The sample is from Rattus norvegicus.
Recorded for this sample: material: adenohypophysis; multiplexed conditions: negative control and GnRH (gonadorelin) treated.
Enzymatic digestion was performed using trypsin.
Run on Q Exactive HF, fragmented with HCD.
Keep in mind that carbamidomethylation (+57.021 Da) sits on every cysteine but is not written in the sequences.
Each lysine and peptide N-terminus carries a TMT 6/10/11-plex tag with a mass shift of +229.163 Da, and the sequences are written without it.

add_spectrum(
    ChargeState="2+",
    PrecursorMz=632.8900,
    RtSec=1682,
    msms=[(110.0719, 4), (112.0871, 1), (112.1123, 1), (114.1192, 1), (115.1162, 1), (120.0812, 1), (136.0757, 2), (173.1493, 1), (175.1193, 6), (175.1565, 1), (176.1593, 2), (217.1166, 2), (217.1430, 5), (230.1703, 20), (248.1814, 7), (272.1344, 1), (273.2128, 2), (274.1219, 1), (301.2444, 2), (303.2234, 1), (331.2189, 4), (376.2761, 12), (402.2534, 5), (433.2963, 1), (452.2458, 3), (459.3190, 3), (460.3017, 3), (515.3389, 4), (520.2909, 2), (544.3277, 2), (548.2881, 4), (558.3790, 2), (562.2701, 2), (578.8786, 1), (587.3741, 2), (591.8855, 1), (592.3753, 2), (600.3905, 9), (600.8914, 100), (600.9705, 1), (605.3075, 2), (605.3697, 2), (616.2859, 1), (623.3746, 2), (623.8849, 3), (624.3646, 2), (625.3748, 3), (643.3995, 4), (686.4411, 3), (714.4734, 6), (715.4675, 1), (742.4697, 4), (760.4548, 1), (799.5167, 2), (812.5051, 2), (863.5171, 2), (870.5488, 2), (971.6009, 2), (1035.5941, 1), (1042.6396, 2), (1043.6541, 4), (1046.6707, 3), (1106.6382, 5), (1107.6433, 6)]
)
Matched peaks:
376.28  y1
863.52  y5
331.22  b1
402.25  b2
515.34  b3
643.40  b4
742.47  b5
558.38  y3-CH4SO
686.44  y4-CH4SO
303.22  a1
714.47  a5
600.89  precursor-CH4SO^2+
623.88  precursor-H2O^2+
230.17  whole tag
Rank 1: TALQVM[+15.9949]K
How sure: 0.99
Bond coverage: 6 of 6 | Measured neutral mass: 1263.765 Da | Stretches of unproven order: none